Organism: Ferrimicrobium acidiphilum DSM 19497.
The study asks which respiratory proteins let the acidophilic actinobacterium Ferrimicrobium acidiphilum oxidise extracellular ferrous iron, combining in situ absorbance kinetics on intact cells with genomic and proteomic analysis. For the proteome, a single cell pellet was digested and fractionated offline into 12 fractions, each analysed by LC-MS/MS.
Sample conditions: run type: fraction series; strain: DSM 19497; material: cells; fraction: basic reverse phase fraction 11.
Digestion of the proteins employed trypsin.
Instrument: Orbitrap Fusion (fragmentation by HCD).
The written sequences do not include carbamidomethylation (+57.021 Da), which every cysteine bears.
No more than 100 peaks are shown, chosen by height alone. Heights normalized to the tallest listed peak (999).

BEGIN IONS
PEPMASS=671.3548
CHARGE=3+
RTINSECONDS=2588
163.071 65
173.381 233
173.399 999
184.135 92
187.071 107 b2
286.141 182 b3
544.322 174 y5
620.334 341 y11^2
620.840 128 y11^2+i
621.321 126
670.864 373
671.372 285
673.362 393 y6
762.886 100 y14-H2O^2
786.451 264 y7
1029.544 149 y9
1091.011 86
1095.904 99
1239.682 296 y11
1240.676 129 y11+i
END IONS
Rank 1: GEVLAAMTPLNELEANIAR
Chance of being right: 90%
Molecular formula: C86H146N24O29S; Explained intensity: 49%; Backbone bonds with an ion: 7 of 18; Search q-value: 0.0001; From protein: Chromosome partition protein Smc (smc1, A0A0D8FW87); Position in protein: 291-309; Precursor neutral mass: 2011.043 Da